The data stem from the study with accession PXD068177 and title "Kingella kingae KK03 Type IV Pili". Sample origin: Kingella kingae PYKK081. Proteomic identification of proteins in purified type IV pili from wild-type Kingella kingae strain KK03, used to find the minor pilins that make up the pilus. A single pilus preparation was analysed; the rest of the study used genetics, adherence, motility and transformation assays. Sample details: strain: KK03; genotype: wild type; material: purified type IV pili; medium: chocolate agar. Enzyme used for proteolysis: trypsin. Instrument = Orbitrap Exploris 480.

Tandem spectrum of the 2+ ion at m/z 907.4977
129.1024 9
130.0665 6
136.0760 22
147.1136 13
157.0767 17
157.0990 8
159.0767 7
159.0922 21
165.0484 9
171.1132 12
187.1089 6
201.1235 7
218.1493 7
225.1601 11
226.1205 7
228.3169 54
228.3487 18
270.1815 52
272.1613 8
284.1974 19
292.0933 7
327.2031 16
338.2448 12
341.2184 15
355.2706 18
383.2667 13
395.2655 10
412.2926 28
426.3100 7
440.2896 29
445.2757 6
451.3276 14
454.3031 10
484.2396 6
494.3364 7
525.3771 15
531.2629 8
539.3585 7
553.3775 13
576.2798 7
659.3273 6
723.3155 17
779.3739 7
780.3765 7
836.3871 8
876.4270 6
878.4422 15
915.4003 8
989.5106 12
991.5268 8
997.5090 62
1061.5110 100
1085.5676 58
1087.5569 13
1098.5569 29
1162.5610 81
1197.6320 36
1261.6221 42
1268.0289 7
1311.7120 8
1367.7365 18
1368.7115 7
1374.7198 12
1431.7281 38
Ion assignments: 147.11 [y1], 576.28 [y4], 723.32 [y5], 836.39 [y6], 1061.51 [y8], 531.26 [y8++], 1162.56 [y9], 1261.62 [y10], 1374.72 [y11], 1431.73 [y12], 157.10 [b2], 270.18 [b3], 383.27 [b4], 440.29 [b5], 553.38 [b6], 997.51 [y8-CH4SO], 1098.56 [y9-CH4SO], 1197.63 [y10-CH4SO], 1367.74 [y12-CH4SO], 129.10 [a2], 355.27 [a4], 412.29 [a5], 525.38 [a6], 171.11 [int GI], 201.12 [int VT], 226.12 [int PQ], 284.20 [int GIL], 341.22 [int GILG], 159.09 [imm(W)]
Match: VGILGLVTPQIM(+15.99)QWDK
Estimated confidence: firm, 99%
Next best: none in contention
Calculated mass: 1812.9808 Da | Precursor mass error: +0.0 ppm | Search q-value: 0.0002 | Source protein: 2',3'-cyclic-nucleotide 2'-phosphodiesterase/3'-nucleotidase (cpdB, A0AAX2J2Q8) | Protein positions: 175-190 | Neutral mass: 1812.981 Da | Order not fixed by the main ion series: V1-G2, P9-Q10, Q13-D15